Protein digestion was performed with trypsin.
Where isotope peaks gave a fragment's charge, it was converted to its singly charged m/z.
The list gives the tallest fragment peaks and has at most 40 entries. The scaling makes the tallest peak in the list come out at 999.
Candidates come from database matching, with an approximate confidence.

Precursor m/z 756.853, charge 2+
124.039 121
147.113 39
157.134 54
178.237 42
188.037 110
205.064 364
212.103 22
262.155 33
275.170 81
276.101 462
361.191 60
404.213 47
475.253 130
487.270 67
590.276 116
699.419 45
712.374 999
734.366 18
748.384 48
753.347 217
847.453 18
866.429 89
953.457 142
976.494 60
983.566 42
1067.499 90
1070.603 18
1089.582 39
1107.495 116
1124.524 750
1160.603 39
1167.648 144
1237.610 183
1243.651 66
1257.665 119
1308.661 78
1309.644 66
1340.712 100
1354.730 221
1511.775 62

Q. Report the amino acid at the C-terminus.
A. Residue: lysine (K).

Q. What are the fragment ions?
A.
y1 147.113
b2 205.064
b3-CH4SO 212.103
y3 275.170
b3 276.101
y4 404.213
y5 475.253
y6 590.276
y7 753.347
y8 866.429
y9 953.457
y10 1067.499
y11-NH3 1107.495
y11 1124.524
y12 1237.610
y13 1308.661

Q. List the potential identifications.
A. {"GM[Oxidation]AIGNSLYDAEGAK": 0.99}

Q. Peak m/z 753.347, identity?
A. The peak at m/z 753.347 is assigned to y7, which represents the last 7 residues (YDAEGAK), charge 1+.

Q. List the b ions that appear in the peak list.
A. b2 and b3.